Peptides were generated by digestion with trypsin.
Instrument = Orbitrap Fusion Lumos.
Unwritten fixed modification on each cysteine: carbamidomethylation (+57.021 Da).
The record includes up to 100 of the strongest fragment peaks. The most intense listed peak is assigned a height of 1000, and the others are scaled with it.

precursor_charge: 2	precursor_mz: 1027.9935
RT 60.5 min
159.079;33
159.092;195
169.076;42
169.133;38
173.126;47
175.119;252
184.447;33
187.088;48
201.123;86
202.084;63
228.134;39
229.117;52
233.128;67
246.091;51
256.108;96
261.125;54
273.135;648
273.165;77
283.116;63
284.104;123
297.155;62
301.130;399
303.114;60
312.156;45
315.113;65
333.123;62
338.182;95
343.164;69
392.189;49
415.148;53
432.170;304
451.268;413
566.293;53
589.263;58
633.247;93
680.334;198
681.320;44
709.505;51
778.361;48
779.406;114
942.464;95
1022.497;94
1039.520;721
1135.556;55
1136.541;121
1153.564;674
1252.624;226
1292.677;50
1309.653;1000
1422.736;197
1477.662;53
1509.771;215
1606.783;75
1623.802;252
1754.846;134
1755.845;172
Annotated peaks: 175.119: y1 +R | 338.182: y2 +Y | 451.268: y3 +L | 566.293: y4 +N[Deamidated] | 680.334: y5 +N | 779.406: y6 +V | 942.464: y7 +Y | 1039.520: y8 +P | 1153.564: y9 +N | 1252.624: y10 +V | 1309.653: y11 +G | 1422.736: y12 +I | 1509.771: y13 +S | 1623.802: y14 +N | 1754.846: y15 +M | 301.130: b2 +NW | 432.170: b3 +M | 633.247: b5 +NS | 1022.497: y8-NH3 | 1136.541: y9-NH3 | 1606.783: y14-NH3 | 283.116: b2-H2O | 284.104: b2-NH3 | 415.148: b3-NH3 | 273.135: a2 | 173.126: internal SI-CO | 201.123: internal SI | 202.084: internal NS | 229.117: internal N[Deamidated]L | 233.128: internal PY-CO | 246.091: internal MN | 261.125: internal PY | 315.113: internal MNS-H2O | 333.123: internal MNS | 343.164: internal NN[Deamidated]L | 589.263: internal PYVNN[Deamidated] | 159.092: W immonium | 1755.845: y15 isotope
ID: NWMNSIGVNPYVNN[Deamidated]LYR (98%)
Modifications: deamidation on N14
Matched intensity: 89%
Bonds covered: 15 of 16
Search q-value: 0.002
Order not shown by the fragments: N1-W2